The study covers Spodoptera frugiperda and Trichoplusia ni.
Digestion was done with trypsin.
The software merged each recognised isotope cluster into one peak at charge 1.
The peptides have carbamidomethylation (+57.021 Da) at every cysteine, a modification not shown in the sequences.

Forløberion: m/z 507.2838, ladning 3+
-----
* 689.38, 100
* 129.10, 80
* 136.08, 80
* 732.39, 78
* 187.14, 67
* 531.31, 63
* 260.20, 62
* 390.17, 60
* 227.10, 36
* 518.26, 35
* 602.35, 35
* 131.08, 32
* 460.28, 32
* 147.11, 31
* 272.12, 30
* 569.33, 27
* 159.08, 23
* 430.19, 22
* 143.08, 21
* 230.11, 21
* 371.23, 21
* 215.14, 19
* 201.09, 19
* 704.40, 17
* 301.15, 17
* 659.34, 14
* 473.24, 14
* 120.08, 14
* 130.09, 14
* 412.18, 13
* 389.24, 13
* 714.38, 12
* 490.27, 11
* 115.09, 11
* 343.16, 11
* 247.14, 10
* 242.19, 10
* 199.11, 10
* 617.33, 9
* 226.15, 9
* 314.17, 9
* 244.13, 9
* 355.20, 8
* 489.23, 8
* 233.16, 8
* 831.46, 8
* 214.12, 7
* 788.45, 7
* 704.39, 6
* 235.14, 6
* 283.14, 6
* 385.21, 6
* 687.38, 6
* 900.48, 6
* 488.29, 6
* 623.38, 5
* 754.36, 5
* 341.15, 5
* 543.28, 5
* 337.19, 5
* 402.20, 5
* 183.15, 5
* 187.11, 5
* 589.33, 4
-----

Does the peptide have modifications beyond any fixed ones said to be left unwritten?
No, none.

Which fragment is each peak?
689.38 [y7]; 129.10 [y1-H2O]; 136.08 [Y immonium]; 732.39 [b6]; 187.14 [a2]; 531.31 [y5]; 260.20 [y2]; 390.17 [internal PEY]; 227.10 [internal PE]; 518.26 [internal KPEY]; 602.35 [y6]; 131.08 [internal SA-CO]; 460.28 [y4]; 147.11 [y1]; 272.12 [internal AAE]; 569.33 [b5]; 159.08 [internal SA]; 143.08 [internal AA]; 230.11 [internal SAA]; 371.23 [y3-H2O]; 215.14 [b2]; 201.09 [internal AE]; 704.40 [a6]; 301.15 [internal SAAA]; 130.09 [y1-NH3]; 389.24 [y3]; 714.38 [b6-H2O]; 115.09 [internal AA-CO]; 343.16 [internal AAAE]; 242.19 [y2-H2O]; 199.11 [internal PE-CO]; 226.15 [internal KP]; 314.17 [internal AEL]; 355.20 [internal KPE]; 489.23 [internal PEYV]; 831.46 [b7]; 214.12 [internal AAA]; 788.45 [y8]; 900.48 [b8-H2O]; 337.19 [internal KPE-H2O]; 187.11 [internal VS]

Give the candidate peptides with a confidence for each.
TLKPEYVSAAAELK 0.99

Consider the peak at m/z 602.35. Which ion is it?
m/z 602.35 corresponds to y6, i.e. the last 6 residues (AAAELK), charge 1+.

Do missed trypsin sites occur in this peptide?
None.

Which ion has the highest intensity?
m/z 689.38, ion y7, the last 7 residues (SAAAELK), charge 1+.

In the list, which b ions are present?
b2, b5, b6 and b7.